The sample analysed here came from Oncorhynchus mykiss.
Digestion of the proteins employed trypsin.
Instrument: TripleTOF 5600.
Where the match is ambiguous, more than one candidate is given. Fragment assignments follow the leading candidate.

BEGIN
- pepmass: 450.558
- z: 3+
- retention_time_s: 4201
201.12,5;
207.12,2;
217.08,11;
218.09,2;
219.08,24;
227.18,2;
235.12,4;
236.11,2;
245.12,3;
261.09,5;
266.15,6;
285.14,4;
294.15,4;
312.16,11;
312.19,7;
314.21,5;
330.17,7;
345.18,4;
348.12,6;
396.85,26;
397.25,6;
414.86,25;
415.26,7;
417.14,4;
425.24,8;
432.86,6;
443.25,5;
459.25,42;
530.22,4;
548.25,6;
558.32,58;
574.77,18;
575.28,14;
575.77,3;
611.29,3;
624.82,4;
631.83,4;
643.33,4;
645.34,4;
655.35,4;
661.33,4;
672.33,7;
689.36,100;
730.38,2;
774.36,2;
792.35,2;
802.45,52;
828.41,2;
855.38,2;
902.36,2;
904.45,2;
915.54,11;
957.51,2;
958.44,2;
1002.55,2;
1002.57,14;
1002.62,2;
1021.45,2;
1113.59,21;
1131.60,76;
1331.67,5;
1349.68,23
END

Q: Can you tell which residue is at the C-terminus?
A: The residue is arginine (R).

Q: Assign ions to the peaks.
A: 201.12: internal SL, 217.08: internal ES, 219.08: b2, 261.09: internal ME, 285.14: internal FH, 312.16: internal ESL-H2O, 314.21: internal SLI, 330.17: internal ESL, 345.18: y5(2+), 348.12: b3, 417.14: b4-H2O, 443.25: internal ESLI, 459.25: y3, 530.22: b5-H2O, 548.25: b5, 558.32: y4, 631.83: y10(2+), 643.33: b6-H2O, 661.33: b6, 672.33: y5-NH3, 689.36: y5, 774.36: b7-H2O, 792.35: b7, 802.45: y6, 915.54: y7, 1002.55: y8, 1113.59: y9-H2O, 1131.60: y9, 1349.68: p

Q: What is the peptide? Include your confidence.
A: SMESLIMVFHR
Confidence in the match: 0.90

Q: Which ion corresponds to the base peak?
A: m/z 689.36 is y5: the last 5 residues (MVFHR), charge 1+.

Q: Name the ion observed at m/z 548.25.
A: m/z 548.25 is due to b5, that is, the first 5 residues (SMESL), charge 1+.

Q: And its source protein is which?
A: Protein S100 (GSONMT00056947001, A0A060YL99), residues 8 to 18; it is shared, with other genes numbering 1.

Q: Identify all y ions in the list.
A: y3, y4, y5, y6, y7, y8, y9 and y10.